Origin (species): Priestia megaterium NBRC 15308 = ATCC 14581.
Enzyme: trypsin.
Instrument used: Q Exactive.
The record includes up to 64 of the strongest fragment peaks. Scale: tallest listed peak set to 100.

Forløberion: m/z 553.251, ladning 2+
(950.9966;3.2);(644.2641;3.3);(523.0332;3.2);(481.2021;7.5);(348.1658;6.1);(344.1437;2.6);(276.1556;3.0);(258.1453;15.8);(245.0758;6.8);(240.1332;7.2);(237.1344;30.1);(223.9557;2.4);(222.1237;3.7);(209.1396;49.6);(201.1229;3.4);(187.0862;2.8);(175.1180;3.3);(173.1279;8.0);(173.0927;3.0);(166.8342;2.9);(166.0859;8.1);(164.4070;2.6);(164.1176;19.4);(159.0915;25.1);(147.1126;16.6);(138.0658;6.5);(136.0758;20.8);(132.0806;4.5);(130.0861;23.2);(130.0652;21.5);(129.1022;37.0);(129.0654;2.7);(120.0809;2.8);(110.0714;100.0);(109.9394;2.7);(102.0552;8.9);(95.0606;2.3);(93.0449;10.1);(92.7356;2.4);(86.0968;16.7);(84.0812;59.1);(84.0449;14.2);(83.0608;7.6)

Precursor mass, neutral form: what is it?
The expression (m/z − 1.00728) × 2 evaluates to 1104.487 Da.

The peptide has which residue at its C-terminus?
That is lysine (K).

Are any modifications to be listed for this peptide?
Modifications to report: none.

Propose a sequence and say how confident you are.
* HVEDYWEK: 99%

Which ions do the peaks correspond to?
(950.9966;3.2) none;(644.2641;3.3) b5;(523.0332;3.2) none;(481.2021;7.5) b4;(348.1658;6.1) b3-H2O;(344.1437;2.6) int. VED;(276.1556;3.0) y2;(258.1453;15.8) y2-H2O;(245.0758;6.8) int. ED;(240.1332;7.2) none;(237.1344;30.1) b2;(223.9557;2.4) none;(222.1237;3.7) none;(209.1396;49.6) a2;(201.1229;3.4) none;(187.0862;2.8) none;(175.1180;3.3) none;(173.1279;8.0) none;(173.0927;3.0) none;(166.8342;2.9) none;(166.0859;8.1) none;(164.4070;2.6) none;(164.1176;19.4) none;(159.0915;25.1) immonium W;(147.1126;16.6) y1;(138.0658;6.5) none;(136.0758;20.8) immonium Y;(132.0806;4.5) none;(130.0861;23.2) y1-NH3;(130.0652;21.5) none;(129.1022;37.0) y1-H2O;(129.0654;2.7) none;(120.0809;2.8) none;(110.0714;100.0) immonium H;(109.9394;2.7) none;(102.0552;8.9) immonium E;(95.0606;2.3) none;(93.0449;10.1) none;(92.7356;2.4) none;(86.0968;16.7) none;(84.0812;59.1) immonium K-NH3;(84.0449;14.2) immonium E-H2O;(83.0608;7.6) none

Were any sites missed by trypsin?
The peptide contains none.

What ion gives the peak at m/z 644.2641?
The peak at m/z 644.2641 is the ion b5, which here means the first 5 residues (HVEDY), charge 1+.